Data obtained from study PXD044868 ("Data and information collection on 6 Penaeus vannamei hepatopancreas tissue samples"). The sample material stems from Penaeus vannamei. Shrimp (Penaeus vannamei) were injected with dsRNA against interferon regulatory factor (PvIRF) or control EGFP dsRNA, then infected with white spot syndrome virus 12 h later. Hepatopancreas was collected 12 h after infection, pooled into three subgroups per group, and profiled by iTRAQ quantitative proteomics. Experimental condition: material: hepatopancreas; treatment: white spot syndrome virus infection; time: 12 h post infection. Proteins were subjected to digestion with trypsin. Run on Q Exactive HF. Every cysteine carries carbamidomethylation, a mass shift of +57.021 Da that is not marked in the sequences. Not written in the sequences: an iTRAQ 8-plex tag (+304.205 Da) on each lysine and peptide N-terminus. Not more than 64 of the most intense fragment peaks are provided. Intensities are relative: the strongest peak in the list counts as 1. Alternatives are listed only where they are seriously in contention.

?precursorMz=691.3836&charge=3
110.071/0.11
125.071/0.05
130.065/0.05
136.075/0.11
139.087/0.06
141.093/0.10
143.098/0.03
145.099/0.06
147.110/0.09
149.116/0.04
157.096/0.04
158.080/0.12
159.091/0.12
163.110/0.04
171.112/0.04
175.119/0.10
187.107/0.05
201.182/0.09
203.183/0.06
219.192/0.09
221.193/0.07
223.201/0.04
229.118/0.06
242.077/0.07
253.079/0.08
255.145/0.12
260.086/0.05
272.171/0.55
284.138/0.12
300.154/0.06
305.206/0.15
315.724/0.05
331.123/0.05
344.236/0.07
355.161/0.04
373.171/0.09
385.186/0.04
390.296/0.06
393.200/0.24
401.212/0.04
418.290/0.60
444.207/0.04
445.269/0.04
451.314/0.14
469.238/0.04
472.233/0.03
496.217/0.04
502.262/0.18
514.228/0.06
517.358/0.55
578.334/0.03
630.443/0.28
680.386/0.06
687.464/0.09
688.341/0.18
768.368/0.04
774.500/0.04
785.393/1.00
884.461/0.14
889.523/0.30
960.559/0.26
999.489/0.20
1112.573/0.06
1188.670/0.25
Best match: IVLGSDALDVPWTEPR
ID confidence: 99%
Chemical formula: C87[13C]7H150N23[15N]O28 | Monoisotopic mass: 2071.1257 Da | Error: +1.6 ppm | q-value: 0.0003 | Measured neutral mass: 2071.129 Da | Order not shown by the fragments: none
Fragment matches: 175.119 y1, 272.171 y2, 401.212 y3, 502.262 y4, 688.341 y5, 785.393 y6, 393.200 y6++, 884.461 y7, 999.489 y8, 1112.573 y9, 418.290 b1, 517.358 b2, 630.443 b3, 687.464 b4, 774.500 b5, 889.523 b6, 960.559 b7, 1188.670 b9, 255.145 y2-NH3, 768.368 y6-NH3, 390.296 a1, 171.112 int LG, 229.118 int LD, 242.077 int GSD-H2O, 260.086 int GSD, 284.138 int PW, 300.154 int DAL, 331.123 int GSDA, 373.171 int LGSD, 385.186 int PWT, 514.228 int PWTE, 159.091 Imm-W